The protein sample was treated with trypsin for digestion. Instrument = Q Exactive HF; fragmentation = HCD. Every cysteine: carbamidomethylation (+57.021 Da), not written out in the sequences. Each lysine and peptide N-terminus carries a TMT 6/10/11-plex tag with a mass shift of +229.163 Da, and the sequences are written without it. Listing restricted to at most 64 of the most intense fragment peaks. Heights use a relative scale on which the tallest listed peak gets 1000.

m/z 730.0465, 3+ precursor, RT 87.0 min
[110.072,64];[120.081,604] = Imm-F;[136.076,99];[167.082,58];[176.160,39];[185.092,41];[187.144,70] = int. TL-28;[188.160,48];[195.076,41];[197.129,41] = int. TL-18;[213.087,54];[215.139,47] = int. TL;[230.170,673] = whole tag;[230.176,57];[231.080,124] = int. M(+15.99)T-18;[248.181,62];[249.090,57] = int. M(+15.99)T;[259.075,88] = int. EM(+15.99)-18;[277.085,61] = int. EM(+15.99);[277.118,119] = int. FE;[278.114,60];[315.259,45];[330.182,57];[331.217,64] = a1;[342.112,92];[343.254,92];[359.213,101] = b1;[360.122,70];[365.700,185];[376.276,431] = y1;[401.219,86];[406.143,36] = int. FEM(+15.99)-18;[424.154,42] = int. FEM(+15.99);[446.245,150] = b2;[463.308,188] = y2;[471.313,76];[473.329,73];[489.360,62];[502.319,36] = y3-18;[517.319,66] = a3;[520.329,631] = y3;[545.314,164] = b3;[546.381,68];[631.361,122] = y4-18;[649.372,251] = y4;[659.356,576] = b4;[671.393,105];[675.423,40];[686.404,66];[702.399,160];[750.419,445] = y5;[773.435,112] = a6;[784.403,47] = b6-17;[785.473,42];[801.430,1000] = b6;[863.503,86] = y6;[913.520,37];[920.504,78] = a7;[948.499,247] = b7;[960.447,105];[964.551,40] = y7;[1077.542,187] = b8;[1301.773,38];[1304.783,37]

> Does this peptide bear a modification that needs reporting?
Affirmative: oxidation on M9.

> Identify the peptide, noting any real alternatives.
ESVNAAFEM(+15.99)TLTEGSK (very high)

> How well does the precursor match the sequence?
Compared with the calculated m/z (730.0451), the error amounts to +1.9 ppm.

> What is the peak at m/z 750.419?
m/z 750.419 is y5: the last 5 residues (TEGSK), charge 1+.